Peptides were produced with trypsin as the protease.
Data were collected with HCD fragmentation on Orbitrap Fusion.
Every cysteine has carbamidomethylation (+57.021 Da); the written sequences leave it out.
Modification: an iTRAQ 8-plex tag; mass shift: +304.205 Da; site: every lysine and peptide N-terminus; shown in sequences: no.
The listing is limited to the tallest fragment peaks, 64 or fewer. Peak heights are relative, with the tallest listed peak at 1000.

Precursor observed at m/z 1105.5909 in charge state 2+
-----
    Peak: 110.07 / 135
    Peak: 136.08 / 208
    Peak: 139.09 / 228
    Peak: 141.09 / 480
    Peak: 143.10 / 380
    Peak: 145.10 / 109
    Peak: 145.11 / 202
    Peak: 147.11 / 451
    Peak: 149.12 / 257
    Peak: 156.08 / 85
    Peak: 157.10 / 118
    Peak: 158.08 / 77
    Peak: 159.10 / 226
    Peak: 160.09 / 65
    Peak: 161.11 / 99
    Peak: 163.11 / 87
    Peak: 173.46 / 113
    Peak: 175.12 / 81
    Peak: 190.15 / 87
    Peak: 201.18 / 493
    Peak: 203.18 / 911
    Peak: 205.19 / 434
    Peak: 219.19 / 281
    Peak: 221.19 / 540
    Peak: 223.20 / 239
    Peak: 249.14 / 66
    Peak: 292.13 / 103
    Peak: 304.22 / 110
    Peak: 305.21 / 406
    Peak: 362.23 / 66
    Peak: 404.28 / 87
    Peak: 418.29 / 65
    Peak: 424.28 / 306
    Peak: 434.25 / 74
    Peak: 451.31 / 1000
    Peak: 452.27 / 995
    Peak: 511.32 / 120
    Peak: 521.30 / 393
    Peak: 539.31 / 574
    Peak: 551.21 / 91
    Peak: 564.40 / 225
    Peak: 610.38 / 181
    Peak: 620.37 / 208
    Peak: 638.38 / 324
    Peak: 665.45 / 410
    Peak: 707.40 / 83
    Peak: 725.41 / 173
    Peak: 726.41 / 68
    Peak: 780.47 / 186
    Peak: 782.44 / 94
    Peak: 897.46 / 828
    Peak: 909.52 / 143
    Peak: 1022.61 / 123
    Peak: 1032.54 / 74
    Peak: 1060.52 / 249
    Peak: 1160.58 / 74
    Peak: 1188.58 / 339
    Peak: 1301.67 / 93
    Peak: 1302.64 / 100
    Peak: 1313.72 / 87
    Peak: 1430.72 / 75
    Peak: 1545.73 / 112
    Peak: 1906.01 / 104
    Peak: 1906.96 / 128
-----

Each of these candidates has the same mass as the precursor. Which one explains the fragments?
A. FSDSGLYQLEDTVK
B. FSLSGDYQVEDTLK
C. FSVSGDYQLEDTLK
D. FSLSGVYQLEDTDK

C
Matched b and y ions: 3 for A, 10 for B, 18 for C and 3 for D.

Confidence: 99%
Fragment annotation:
  451.31 y1
  564.40 y2
  665.45 y3
  780.47 y4
  909.52 y5
  1022.61 y6
  1313.72 y8
  452.27 b1
  539.31 b2
  638.38 b3
  725.41 b4
  782.44 b5
  897.46 b6
  1060.52 b7
  1188.58 b8
  1301.67 b9
  1430.72 b10
  1545.73 b11
  521.30 b2-H2O
  620.37 b3-H2O
  707.40 b4-H2O
  424.28 a1
  511.32 a2
  610.38 a3
  1160.58 a8
  292.13 int. YQ
  136.08 Y immonium